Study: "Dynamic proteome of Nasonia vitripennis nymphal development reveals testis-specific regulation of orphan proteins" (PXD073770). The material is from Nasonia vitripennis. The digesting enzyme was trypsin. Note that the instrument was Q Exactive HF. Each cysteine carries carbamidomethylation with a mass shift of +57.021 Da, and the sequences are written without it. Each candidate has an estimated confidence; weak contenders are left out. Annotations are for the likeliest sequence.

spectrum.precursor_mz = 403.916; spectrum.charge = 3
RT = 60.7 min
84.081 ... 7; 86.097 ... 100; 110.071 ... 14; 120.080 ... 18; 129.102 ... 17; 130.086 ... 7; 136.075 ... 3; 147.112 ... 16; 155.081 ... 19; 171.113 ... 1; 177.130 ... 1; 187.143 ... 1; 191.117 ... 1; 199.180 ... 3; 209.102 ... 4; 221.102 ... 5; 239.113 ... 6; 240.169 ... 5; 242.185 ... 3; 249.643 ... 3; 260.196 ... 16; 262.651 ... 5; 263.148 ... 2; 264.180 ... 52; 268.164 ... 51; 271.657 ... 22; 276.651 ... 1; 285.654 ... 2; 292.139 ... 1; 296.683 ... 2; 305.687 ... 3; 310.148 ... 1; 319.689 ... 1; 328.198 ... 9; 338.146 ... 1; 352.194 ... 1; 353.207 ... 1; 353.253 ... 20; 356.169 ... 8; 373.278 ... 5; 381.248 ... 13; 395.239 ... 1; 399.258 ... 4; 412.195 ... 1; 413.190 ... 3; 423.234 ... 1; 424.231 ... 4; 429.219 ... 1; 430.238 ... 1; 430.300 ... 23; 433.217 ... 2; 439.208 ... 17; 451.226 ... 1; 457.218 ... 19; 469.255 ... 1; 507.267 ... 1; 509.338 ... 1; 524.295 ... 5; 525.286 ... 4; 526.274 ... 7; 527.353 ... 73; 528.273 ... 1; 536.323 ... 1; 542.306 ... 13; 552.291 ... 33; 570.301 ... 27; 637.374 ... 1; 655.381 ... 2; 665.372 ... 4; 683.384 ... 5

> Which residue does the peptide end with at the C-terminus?
K = lysine.

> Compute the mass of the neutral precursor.
1208.726 Da, which is the difference m/z − 1.00728 multiplied by 3.

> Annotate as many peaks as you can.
{"84.081": "Imm-K-NH3", "86.097": "Imm-L/I", "110.071": "Imm-H", "120.080": "Imm-F", "129.102": "y1-H2O", "130.086": "y1-NH3", "147.112": "y1", "155.081": "internal PG", "171.113": "internal GL", "187.143": "y3^2", "191.117": "a2", "209.102": "internal AH", "221.102": "internal HT-H2O", "239.113": "internal HT", "242.185": "y2-H2O", "260.196": "y2", "264.180": "y5^2", "268.164": "internal IPG", "276.651": "b5-H2O^2", "285.654": "b5^2", "292.139": "internal AHT-H2O", "310.148": "internal AHT", "352.194": "internal HTL", "356.169": "b3", "373.278": "y3", "381.248": "internal LIPG", "423.234": "internal AHTL", "429.219": "a4", "430.300": "y4", "439.208": "b4-H2O", "457.218": "b4", "527.353": "y5", "542.306": "a5", "552.291": "b5-H2O", "570.301": "b5", "665.372": "b6-H2O", "683.384": "b6"}

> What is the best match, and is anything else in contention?
  FAHTLIPGLIK (almost certain, 99%)

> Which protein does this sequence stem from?
Peroxidase (A0A7M7GCJ2), residues 535 to 545; the same sequence is also encoded elsewhere (other genes: 1).